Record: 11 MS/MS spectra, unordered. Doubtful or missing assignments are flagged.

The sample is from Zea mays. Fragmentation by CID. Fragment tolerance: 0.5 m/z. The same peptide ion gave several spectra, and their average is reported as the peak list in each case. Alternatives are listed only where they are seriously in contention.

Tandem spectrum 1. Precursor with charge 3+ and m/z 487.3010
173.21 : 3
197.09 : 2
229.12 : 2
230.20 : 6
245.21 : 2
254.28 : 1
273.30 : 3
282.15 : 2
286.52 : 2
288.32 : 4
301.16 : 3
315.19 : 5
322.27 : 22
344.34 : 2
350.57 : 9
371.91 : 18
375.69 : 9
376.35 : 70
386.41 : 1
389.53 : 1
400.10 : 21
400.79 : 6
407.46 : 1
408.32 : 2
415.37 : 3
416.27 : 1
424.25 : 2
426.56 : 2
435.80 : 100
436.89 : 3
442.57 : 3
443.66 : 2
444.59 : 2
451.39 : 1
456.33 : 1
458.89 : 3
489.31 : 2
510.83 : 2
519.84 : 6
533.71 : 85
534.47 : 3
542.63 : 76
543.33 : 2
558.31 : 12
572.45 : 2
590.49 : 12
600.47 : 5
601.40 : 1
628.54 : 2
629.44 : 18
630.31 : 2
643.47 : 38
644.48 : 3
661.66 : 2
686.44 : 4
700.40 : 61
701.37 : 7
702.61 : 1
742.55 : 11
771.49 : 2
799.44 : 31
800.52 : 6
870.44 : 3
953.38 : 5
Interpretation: [TMT6plex]-DVNAAVATIK[TMT6plex]
Probability: 99%
Calculated mass: 1458.8812 Da; Stretches of unproven order: D1-N3, T8-I9
Fragment annotation: 350.57 [b5++], 371.91 [y5-H2O++], 376.35 [y1], 400.10 [b6++], 435.80 [b7++], 533.71 [b9-H2O++], 542.63 [b9++], 558.31 [b3], 590.49 [y3], 629.44 [b4], 630.31 [b4 13C], 643.47 [y4-H2O], 700.40 [b5], 701.37 [b5 13C], 742.55 [y5-H2O], 799.44 [b6], 800.52 [b6 13C], 870.44 [b7]

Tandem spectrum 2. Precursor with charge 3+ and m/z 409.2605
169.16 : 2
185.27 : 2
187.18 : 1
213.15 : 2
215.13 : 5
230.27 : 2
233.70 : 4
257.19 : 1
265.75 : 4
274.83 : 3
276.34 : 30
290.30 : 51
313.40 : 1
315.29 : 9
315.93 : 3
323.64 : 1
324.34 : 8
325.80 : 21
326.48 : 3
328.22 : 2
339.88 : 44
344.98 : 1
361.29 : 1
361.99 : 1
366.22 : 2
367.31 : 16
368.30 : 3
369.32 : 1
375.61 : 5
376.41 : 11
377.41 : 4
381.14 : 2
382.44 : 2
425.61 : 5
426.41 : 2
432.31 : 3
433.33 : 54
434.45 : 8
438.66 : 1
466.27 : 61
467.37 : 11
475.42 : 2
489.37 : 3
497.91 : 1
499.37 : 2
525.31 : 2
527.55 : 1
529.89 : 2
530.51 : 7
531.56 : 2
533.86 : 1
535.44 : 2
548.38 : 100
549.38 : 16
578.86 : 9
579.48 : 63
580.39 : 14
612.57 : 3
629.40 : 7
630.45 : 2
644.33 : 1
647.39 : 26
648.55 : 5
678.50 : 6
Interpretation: [TMT6plex]-HVLVDGK[TMT6plex]
Probability: 99%
Calculated mass: 1224.7596 Da; Organism: Zea mays; Stretches of unproven order: none
Fragment annotation: 233.70 [b2++], 290.30 [b3++], 315.29 [y4-H2O++], 324.34 [y4++], 339.88 [b4++], 367.31 [b1], 368.30 [b1 13C], 376.41 [y1], 433.33 [y2], 434.45 [y2 13C], 466.27 [b2], 467.37 [b2 13C], 548.38 [y3], 549.38 [y3 13C], 579.48 [b3], 580.39 [b3 13C], 629.40 [y4-H2O], 630.45 [y4-H2O 13C], 647.39 [y4], 648.55 [y4 13C], 678.50 [b4]

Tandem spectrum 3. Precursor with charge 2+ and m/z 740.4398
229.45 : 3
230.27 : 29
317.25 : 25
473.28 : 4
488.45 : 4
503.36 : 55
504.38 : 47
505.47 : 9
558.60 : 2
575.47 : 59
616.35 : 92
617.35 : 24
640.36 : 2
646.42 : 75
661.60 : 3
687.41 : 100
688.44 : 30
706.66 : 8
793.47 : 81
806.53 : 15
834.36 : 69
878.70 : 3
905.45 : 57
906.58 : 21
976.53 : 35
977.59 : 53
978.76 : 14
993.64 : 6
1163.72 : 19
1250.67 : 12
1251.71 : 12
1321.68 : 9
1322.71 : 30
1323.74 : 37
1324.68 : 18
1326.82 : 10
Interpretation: [TMT6plex]-SWLAFAAQK[TMT6plex]
Probability: 99%
Calculated mass: 1478.8651 Da; Stretches of unproven order: Q8-K9
Fragment annotation: 317.25 [b1], 503.36 [b2], 504.38 [y2], 505.47 [y2 13C], 575.47 [y3], 616.35 [b3], 617.35 [b3 13C], 646.42 [y4], 687.41 [b4], 688.44 [b4 13C], 793.47 [y5], 806.53 [a5], 834.36 [b5], 905.45 [b6], 906.58 [b6 13C], 976.53 [b7], 977.59 [y7], 978.76 [y7 13C], 1163.72 [y8]

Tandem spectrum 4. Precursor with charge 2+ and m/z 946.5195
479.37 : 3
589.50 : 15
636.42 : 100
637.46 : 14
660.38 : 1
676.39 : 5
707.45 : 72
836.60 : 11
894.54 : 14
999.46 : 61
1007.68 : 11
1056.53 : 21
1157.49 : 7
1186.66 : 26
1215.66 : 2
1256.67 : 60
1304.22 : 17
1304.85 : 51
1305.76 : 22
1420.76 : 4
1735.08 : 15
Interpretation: [TMT6plex]-GWDAQVLGEAPYK[TMT6plex]
Probability: 90%
Calculated mass: 1891.0245 Da; Organism: Zea mays; Stretches of unproven order: G1-D3, A4-L7, P11-K13
Fragment annotation: 636.42 [y3], 637.46 [y3 13C], 707.45 [y4], 836.60 [y5], 999.46 [b7], 1056.53 [b8], 1157.49 [a9], 1215.66 [y9-H2O], 1256.67 [b10], 1304.85 [y10], 1305.76 [y10 13C]

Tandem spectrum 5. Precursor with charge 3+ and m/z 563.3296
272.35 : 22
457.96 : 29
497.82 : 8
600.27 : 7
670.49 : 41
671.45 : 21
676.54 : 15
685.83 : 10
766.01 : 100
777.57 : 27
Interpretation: [TMT6plex]-RGQVLEVDGEK[TMT6plex]
Probability: 60%
Fragment annotation: 670.49 [b4], 671.45 [b4 13C]

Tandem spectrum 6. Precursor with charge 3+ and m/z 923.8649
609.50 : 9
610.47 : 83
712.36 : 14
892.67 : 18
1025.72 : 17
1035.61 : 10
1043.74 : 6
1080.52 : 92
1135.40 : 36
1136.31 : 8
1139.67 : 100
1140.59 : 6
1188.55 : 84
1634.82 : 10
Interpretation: [TMT6plex]-AIGVDLLNNPDLVATDPVISFK[TMT6plex]
Probability: 60%
Fragment annotation: 610.47 [y3], 1025.72 [b8], 1080.52 [b19++], 1135.40 [y8], 1136.31 [y8 13C], 1139.67 [b9], 1140.59 [b9 13C], 1188.55 [b21-H2O++ or y9-H2O], 1634.82 [b14]

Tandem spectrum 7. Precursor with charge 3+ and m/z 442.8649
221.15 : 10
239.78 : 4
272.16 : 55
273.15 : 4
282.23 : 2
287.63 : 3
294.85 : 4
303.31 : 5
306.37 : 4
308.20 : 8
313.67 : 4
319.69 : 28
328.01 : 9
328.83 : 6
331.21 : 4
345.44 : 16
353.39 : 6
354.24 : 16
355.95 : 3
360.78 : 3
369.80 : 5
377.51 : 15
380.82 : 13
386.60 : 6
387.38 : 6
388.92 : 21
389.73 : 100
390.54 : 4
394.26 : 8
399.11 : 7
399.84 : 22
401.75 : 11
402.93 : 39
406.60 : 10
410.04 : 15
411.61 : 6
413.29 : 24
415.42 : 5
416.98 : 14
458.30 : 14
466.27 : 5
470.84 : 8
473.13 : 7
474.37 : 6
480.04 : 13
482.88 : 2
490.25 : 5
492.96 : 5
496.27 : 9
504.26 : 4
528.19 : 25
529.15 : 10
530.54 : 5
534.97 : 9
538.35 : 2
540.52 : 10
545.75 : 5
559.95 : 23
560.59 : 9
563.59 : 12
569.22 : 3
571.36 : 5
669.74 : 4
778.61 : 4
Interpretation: [TMT6plex]-NM[Oxidation]M[Oxidation]C[Carbamidomethyl]AADPR
Probability: 99%
Calculated mass: 1325.5729 Da; Stretches of unproven order: N1-M3, A6-D7, P8-R9
Fragment annotation: 272.16 [y2], 345.44 [y6++], 399.84 [b4++], 458.30 [y4], 528.19 [b7++]

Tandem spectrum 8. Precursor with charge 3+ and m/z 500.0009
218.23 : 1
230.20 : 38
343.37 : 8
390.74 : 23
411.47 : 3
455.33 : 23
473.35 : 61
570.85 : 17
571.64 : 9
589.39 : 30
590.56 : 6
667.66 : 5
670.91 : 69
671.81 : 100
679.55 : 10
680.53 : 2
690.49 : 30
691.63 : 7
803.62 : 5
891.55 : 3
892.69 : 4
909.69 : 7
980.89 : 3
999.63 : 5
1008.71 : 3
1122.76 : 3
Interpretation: [TMT6plex]-IRPVLTVNK[TMT6plex]
Probability: 99%
Calculated mass: 1496.9808 Da; Stretches of unproven order: P3-V4
Fragment annotation: 343.37 [b1], 455.33 [b6++], 473.35 [y2-NH3], 589.39 [y3], 590.56 [y3 13C], 690.49 [y4], 691.63 [y4 13C], 803.62 [y5], 891.55 [b6-H2O], 892.69 [b6-NH3], 909.69 [b6], 999.63 [y7], 1008.71 [b7], 1122.76 [b8]

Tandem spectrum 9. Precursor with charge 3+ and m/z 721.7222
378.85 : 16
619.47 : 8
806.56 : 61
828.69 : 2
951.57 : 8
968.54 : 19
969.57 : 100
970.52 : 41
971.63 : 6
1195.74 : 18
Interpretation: [TMT6plex]-DNGMHALIIYDDLSK[TMT6plex]
Probability: 60%
Fragment annotation: 619.47 [a4], 806.56 [y5], 968.54 [b7], 969.57 [y6], 970.52 [y6 13C], 1195.74 [y8]

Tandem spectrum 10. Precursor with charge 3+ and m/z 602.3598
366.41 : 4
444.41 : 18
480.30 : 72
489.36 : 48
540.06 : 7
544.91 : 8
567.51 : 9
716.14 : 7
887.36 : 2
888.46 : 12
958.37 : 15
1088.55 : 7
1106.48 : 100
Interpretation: [TMT6plex]-MELVDAAFPLLK[TMT6plex]
Probability: 90%
Calculated mass: 1804.0574 Da; Organism: Zea mays; Stretches of unproven order: M1-A6, P9-L10, L11-K12
Fragment annotation: 444.41 [b6++], 480.30 [b7++], 489.36 [y2], 544.91 [b8-H2O++], 888.46 [b6], 1088.55 [b8-H2O], 1106.48 [b8]

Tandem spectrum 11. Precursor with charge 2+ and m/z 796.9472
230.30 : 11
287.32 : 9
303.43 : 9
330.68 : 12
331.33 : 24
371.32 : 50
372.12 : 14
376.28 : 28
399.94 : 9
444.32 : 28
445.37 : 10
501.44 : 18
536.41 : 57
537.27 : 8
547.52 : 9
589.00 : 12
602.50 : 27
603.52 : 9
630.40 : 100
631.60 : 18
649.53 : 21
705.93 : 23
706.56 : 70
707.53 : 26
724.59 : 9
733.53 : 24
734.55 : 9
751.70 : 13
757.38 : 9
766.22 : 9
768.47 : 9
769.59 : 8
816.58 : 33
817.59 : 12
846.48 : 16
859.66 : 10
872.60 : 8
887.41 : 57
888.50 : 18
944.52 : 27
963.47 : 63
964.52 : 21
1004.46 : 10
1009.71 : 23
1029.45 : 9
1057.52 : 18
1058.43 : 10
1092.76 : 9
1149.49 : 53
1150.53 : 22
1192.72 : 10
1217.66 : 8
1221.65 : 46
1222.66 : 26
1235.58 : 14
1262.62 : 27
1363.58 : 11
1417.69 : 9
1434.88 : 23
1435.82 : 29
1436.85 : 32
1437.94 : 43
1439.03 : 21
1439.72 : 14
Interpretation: [TMT6plex]-TLGEWAGLC[Carbamidomethyl]K[TMT6plex]
Probability: 99%
Calculated mass: 1591.8798 Da; Stretches of unproven order: none
Fragment annotation: 303.43 [a1], 331.33 [b1], 376.28 [y1], 444.32 [b2], 445.37 [b2 13C], 501.44 [b3], 536.41 [y2], 537.27 [y2 13C], 602.50 [a4], 630.40 [b4], 649.53 [y3], 706.56 [y4], 707.53 [y4 13C], 816.58 [b5], 817.59 [b5 13C], 887.41 [b6], 888.50 [b6 13C], 944.52 [b7], 963.47 [y6], 964.52 [y6 13C], 1057.52 [b8], 1058.43 [b8 13C], 1092.76 [y7], 1149.49 [y8], 1150.53 [y8 13C], 1217.66 [b9], 1262.62 [y9]